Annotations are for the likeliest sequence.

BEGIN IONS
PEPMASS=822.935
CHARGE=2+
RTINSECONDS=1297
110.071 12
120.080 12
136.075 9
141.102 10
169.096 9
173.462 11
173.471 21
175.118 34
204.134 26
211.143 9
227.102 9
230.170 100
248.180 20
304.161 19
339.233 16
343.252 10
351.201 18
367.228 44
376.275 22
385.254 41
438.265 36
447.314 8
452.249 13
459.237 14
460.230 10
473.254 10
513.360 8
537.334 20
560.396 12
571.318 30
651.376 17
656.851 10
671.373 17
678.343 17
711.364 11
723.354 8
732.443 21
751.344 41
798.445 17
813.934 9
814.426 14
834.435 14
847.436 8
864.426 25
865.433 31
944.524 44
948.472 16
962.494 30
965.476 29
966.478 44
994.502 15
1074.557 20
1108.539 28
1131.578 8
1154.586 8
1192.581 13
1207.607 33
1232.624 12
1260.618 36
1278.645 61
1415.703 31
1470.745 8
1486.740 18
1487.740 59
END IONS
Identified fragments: 110.071 is imm. H, 120.080 is imm. F, 175.118 is y1+, 230.170 is cleaved tag, 339.233 is a1+, 367.228 is b1+, 385.254 is y3+, 438.265 is b2+, 537.334 is b3+, 571.318 is y5+, 651.376 is b4+, 798.445 is b5+, 813.934 is parent-H2O++, 814.426 is parent-NH3++, 847.436 is y7+, 994.502 is y8+, 1074.557 is b7+, 1108.539 is y9+, 1131.578 is b8+, 1207.607 is y10+, 1232.624 is a9+, 1260.618 is b9+, 1278.645 is y11+, 1470.745 is b11+
Interpretation: [+229.1629]-HAVNFFEGEPLR, probability 99%
Matched intensity: 46%
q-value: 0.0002
Source protein: Vacuolar protein 8 (CTHT_0028960, G0S7V6)
Position in protein: 41-52
Taxon: Chaetomium thermophilum
Order not shown by the fragments: F6-E7, P10-L11

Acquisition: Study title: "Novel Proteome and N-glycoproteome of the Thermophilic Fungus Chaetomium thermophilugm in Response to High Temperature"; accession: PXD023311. The biological material was derived from Thermochaetoides thermophila. The protease here was trypsin. Instrument = Q Exactive Plus; fragmentation = HCD.